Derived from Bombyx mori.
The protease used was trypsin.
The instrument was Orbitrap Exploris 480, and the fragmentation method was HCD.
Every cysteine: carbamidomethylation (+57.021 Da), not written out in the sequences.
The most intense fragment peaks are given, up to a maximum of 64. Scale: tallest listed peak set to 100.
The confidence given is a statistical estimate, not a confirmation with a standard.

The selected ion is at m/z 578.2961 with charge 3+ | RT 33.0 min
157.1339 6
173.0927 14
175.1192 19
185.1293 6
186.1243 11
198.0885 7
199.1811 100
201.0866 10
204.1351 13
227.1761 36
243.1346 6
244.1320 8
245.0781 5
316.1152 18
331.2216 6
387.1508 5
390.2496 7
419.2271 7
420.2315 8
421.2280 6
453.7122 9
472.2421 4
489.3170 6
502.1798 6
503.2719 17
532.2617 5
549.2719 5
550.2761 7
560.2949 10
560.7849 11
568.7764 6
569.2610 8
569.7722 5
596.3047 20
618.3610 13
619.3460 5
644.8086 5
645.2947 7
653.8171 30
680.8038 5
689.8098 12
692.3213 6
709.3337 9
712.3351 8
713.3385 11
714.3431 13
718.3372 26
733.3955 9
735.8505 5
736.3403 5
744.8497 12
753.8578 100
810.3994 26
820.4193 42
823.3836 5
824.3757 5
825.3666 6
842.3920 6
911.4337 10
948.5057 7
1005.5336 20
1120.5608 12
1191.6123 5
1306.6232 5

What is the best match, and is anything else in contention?
1. LLAEDADGKSDEVSRK 99%

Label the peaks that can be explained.
157.1339 = internal-LA-CO, 173.0927 = internal-AE-CO, 185.1293 = internal-LA, 186.1243 = internal-GK, 199.1811 = a(2), 201.0866 = internal-AE, 227.1761 = b(2), 245.0781 = internal-ED, 316.1152 = internal-AED, 387.1508 = internal-AEDA, 390.2496 = y(3), 489.3170 = y(4), 503.2719 = y(9) 2+, 560.7849 = y(10) 2+, 596.3047 = y(11) 2+, 618.3610 = y(5), 644.8086 = y(12)-H2O 2+, 653.8171 = y(12) 2+, 709.3337 = y(13)-H2O 2+, 718.3372 = y(13) 2+, 733.3955 = y(6), 744.8497 = y(14)-H2O 2+, 753.8578 = y(14) 2+, 810.3994 = y(15) 2+, 820.4193 = y(7), 948.5057 = y(8), 1005.5336 = y(9), 1120.5608 = y(10), 1191.6123 = y(11), 1306.6232 = y(12)

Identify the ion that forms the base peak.
Ion: a(2). m/z: 199.1811. Corresponds to the first 2 residues (LL), charge 1+, minus CO.

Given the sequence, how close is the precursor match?
Against the calculated m/z of 578.2952, the error is +1.5 ppm.

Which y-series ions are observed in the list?
y3, y4, y5, y6, y7, y8, y9, y10, y11, y12, y13, y14 and y15.